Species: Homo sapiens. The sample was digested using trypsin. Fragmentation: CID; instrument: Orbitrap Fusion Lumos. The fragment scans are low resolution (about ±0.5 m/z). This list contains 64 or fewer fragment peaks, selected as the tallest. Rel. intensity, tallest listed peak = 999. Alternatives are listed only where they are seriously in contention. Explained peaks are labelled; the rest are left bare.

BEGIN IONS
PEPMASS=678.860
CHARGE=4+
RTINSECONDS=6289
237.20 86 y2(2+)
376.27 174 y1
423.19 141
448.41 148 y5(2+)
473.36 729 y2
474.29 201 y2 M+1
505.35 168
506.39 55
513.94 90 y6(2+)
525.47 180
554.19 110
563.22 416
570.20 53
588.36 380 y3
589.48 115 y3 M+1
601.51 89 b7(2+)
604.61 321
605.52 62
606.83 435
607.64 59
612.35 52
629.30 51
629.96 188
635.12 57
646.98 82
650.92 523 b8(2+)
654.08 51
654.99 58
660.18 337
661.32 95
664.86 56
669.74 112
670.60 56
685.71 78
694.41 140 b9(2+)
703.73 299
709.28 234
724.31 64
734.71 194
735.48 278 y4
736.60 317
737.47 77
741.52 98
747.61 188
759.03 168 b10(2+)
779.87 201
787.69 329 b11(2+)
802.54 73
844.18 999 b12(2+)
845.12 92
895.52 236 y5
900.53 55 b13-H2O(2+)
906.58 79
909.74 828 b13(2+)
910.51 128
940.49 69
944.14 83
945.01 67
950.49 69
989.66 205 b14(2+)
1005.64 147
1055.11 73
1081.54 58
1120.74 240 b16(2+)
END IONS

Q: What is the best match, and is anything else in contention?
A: {"[TMT6plex]-K[TMT6plex]AGEDLEVSEGLMC[Carbamidomethyl]FDPK[TMT6plex]": "99%"}

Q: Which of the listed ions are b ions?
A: b7, b8, b9, b10, b11, b12, b13, b14 and b16.

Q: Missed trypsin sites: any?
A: Uncut after K1; total 1.